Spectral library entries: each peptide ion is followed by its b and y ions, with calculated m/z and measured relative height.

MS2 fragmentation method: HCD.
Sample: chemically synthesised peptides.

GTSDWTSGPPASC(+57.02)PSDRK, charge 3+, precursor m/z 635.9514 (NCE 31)
m/z 147.113 intensidad 18 <y1>
m/z 159.076 intensidad 21 <b2>
m/z 301.666 intensidad 7 <y5^2+>
m/z 303.214 intensidad 17 <y2>
m/z 361.135 intensidad 15 <b4>
m/z 381.682 intensidad 3 <y6^2+>
m/z 418.241 intensidad 3 <y3>
m/z 425.198 intensidad 5 <y7^2+>
m/z 460.716 intensidad 3 <y8^2+>
m/z 505.273 intensidad 8 <y4>
m/z 509.243 intensidad 17 <y9^2+>
m/z 547.215 intensidad 9 <b5>
m/z 557.769 intensidad 100 <y10^2+>
m/z 586.280 intensidad 47 <y11^2+>
m/z 602.326 intensidad 51 <y5>
m/z 629.796 intensidad 65 <y12^2+>
m/z 680.320 intensidad 70 <y13^2+>
m/z 762.356 intensidad 14 <y6>
m/z 773.359 intensidad 26 <y14^2+>
m/z 830.873 intensidad 13 <y15^2+>
m/z 849.388 intensidad 21 <y7>
m/z 874.389 intensidad 20 <y16^2+>
m/z 920.425 intensidad 15 <y8>
m/z 1017.478 intensidad 38 <y9>
m/z 1114.531 intensidad 10 <y10>
m/z 1171.552 intensidad 7 <y11>
m/z 1258.584 intensidad 10 <y12>

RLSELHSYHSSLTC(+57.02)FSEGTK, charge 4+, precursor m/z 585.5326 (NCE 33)
m/z 147.113 intensidad 37 <y1>
m/z 248.160 intensidad 18 <y2>
m/z 305.182 intensidad 38 <y3>
m/z 334.666 intensidad 11 <y6^2+>
m/z 368.709 intensidad 17 <b6^2+>
m/z 375.193 intensidad 21 <b9^3+>
m/z 404.204 intensidad 24 <b10^3+>
m/z 412.225 intensidad 21 <b7^2+>
m/z 414.681 intensidad 24 <y7^2+>
m/z 433.214 intensidad 44 <b11^3+>
m/z 434.225 intensidad 21 <y4>
m/z 486.267 intensidad 40 <b4>
m/z 493.756 intensidad 9 <b8^2+>
m/z 504.592 intensidad 20 <b13^3+>
m/z 521.257 intensidad 96 <y5>
m/z 562.286 intensidad 53 <b9^2+>
m/z 599.351 intensidad 29 <b5>
m/z 605.802 intensidad 33 <b10^2+>
m/z 649.318 intensidad 55 <b11^2+>
m/z 668.325 intensidad 100 <y6>
m/z 705.860 intensidad 16 <b12^2+>
m/z 736.410 intensidad 15 <b6>
m/z 756.384 intensidad 31 <b13^2+>
m/z 828.356 intensidad 98 <y7>
m/z 929.403 intensidad 71 <y8>
m/z 986.505 intensidad 20 <b8>
m/z 1042.487 intensidad 18 <y9>

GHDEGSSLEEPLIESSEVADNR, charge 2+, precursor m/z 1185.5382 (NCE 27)
m/z 175.119 intensidad 7 <y1>
m/z 195.088 intensidad 21 <b2>
m/z 289.162 intensidad 48 <y2>
m/z 310.115 intensidad 17 <b3>
m/z 404.189 intensidad 10 <y3>
m/z 439.157 intensidad 23 <b4>
m/z 475.226 intensidad 24 <y4>
m/z 496.179 intensidad 7 <b5>
m/z 574.294 intensidad 14 <y5>
m/z 583.211 intensidad 20 <b6>
m/z 670.243 intensidad 14 <b7>
m/z 703.337 intensidad 6 <y6>
m/z 783.327 intensidad 22 <b8>
m/z 790.369 intensidad 10 <y7>
m/z 877.401 intensidad 33 <y8>
m/z 912.369 intensidad 41 <b9>
m/z 1006.444 intensidad 49 <y9>
m/z 1041.412 intensidad 84 <b10>
m/z 1119.528 intensidad 20 <y10>
m/z 1157.027 intensidad 5 <y21^2+>
m/z 1232.612 intensidad 5 <y11>
m/z 1251.549 intensidad 11 <b12>
m/z 1329.664 intensidad 100 <y12>
m/z 1364.633 intensidad 24 <b13>
m/z 1458.707 intensidad 31 <y13>
m/z 1493.675 intensidad 10 <b14>
m/z 1587.750 intensidad 25 <y14>
m/z 1700.834 intensidad 6 <y15>
m/z 1787.866 intensidad 8 <y16>
m/z 1796.782 intensidad 4 <b17>
m/z 1874.898 intensidad 4 <y17>
m/z 1895.850 intensidad 7 <b18>
m/z 1931.919 intensidad 6 <y18>

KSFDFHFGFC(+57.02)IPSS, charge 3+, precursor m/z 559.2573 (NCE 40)
m/z 106.050 intensidad 31 <y1>
m/z 193.082 intensidad 26 <y2>
m/z 216.134 intensidad 8 <b2>
m/z 290.135 intensidad 100 <y3>
m/z 363.203 intensidad 3 <b3>
m/z 381.682 intensidad 21 <b6^2+>
m/z 455.216 intensidad 13 <b7^2+>
m/z 478.230 intensidad 14 <b4>
m/z 483.727 intensidad 58 <b8^2+>
m/z 557.261 intensidad 28 <b9^2+>
m/z 625.298 intensidad 12 <b5>
m/z 637.277 intensidad 18 <b10^2+>
m/z 762.357 intensidad 37 <b6>
m/z 909.425 intensidad 8 <b7>
m/z 966.447 intensidad 10 <b8>
m/z 1113.515 intensidad 15 <b9>
m/z 1273.546 intensidad 5 <b10>